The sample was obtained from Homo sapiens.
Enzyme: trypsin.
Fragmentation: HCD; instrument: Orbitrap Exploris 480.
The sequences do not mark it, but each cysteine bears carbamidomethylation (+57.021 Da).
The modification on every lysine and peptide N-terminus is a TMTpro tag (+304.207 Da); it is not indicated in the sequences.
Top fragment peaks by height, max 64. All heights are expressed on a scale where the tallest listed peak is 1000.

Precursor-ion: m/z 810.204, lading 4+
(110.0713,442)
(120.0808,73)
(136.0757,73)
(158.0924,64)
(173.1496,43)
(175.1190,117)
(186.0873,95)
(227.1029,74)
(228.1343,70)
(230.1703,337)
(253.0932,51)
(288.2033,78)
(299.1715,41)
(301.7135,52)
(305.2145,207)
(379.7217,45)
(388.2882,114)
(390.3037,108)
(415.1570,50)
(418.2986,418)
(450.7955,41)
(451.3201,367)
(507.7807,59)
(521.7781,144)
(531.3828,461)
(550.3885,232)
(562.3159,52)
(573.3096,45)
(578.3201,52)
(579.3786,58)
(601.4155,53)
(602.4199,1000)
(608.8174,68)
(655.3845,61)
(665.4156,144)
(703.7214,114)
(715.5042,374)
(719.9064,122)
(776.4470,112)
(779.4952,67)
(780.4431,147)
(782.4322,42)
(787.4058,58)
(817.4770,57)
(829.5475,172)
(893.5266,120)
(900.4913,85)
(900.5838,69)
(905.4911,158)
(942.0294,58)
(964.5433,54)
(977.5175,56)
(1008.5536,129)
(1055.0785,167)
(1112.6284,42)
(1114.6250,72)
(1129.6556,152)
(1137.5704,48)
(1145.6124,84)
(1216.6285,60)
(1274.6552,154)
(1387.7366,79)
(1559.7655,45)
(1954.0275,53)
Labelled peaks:
451.3201: y1 +K
550.3885: y2 +V
665.4156: y3 +D
780.4431: y4 +D
893.5266: y5 +I
1008.5536: y6 +D
1145.6124: y7 +H
573.3096: y7^2+
942.0294: y11^2+
1055.0785: y13^2+ +PE
703.7214: y13^3+
418.2986: b1 +L
531.3828: b2 +I
602.4199: b3 +A
715.5042: b4 +I
829.5475: b5 +N
900.5838: b6 +A
1129.6556: b8 +ND
782.4322: b16^3+
1112.6284: b8-NH3
390.3037: a1
158.0924: internal NA-CO
186.0873: internal NA
227.1029: internal PE
228.1343: internal IN
253.0932: internal HD
299.1715: internal AIN
415.1570: internal NAND
817.4770: internal PEASK
964.5433: internal PEASKF
110.0713: imm. H
120.0808: imm. F
305.2145: cleaved tag
Candidates, best first:
#1 LIAINANDPEASKFHDIDDVK - 99%
Formula: C126[13C]21H236N30[15N]6O44
Matched intensity: 69%
Cleavages seen: 15 of 20
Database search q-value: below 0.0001
Protein's organism: Homo sapiens
Measured neutral mass: 3236.787 Da